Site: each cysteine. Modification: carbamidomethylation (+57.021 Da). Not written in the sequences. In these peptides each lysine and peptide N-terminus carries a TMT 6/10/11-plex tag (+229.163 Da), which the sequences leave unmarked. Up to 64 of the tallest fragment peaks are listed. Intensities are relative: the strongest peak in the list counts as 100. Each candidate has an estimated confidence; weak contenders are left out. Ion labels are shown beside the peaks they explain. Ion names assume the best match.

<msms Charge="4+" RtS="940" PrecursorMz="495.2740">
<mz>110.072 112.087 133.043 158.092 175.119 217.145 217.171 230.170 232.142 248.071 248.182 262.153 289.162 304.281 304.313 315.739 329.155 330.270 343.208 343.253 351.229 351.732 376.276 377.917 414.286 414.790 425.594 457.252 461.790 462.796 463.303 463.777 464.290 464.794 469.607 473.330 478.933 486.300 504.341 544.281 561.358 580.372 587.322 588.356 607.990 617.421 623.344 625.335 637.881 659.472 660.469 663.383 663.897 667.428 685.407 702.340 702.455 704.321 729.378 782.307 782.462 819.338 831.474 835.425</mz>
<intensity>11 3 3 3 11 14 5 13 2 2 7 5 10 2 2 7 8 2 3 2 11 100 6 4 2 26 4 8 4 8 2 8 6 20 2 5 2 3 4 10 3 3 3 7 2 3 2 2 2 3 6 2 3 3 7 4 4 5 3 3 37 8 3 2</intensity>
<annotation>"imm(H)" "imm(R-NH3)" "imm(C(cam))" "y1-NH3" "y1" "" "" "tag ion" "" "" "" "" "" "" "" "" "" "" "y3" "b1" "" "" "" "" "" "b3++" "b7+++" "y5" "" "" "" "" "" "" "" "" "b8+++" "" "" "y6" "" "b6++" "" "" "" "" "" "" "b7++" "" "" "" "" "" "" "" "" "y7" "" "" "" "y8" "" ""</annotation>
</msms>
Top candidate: LQKPPHDCSGGPAR
P(correct): 99%
Formula: C79[13C]8H142N24[15N]2O24S; Monoisotopic mass: 1977.0620 Da; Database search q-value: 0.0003; Observed mass: 1977.067 Da; Stretches of unproven order: Q2-K3, P4-H6, P12-A13

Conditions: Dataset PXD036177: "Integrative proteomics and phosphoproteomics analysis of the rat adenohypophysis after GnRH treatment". Derived from Rattus norvegicus. Sample details: material: adenohypophysis; multiplexed conditions: negative control and GnRH (gonadorelin) treated. Digestion was done with trypsin. Fragmentation by HCD; spectra measured on Q Exactive HF.